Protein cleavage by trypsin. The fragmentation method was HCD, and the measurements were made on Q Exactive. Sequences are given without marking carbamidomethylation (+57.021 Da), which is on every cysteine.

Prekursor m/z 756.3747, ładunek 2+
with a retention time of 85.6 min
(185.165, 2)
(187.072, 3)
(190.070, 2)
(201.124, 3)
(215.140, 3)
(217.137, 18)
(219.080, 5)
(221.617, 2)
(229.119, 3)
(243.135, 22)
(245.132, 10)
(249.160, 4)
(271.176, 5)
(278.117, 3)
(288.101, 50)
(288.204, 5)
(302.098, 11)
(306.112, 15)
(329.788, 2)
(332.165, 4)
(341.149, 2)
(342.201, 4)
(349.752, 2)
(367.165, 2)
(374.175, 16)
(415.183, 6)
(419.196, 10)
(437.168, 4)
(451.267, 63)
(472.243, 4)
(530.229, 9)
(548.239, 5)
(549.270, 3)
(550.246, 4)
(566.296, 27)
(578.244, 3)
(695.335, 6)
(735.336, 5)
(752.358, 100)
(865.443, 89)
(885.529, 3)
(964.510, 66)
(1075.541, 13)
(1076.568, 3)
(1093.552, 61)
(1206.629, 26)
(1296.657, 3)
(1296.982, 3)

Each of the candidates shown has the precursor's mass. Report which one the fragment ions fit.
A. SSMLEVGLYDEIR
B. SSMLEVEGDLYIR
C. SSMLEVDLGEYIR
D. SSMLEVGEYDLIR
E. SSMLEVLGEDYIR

Option: E; peptide: SSMLEVLGEDYIR. A count of matched b and y ions gives 9 for A, 9 for B, 9 for C, 8 for D and 12 for E.

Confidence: high
Ions assigned: 187.072 [internal GE] | 201.124 [internal EV-CO] | 215.140 [internal LE-CO] | 217.137 [internal ML-CO] | 219.080 [internal SM] | 229.119 [internal EV] | 243.135 [internal LE] | 245.132 [internal ML] | 271.176 [y2-NH3] | 278.117 [a3] | 288.101 [b3-H2O] | 288.204 [y2] | 302.098 [internal GED] | 306.112 [b3] | 332.165 [internal SML] | 342.201 [internal LEV] | 374.175 [internal MLE] | 415.183 [internal LGED] | 419.196 [b4] | 451.267 [y3] | 530.229 [b5-H2O] | 548.239 [b5] | 549.270 [y4-NH3] | 566.296 [y4] | 695.335 [y5] | 735.336 [y6-NH3] | 752.358 [y6] | 865.443 [y7] | 964.510 [y8] | 1075.541 [y9-H2O] | 1093.552 [y9] | 1206.629 [y10]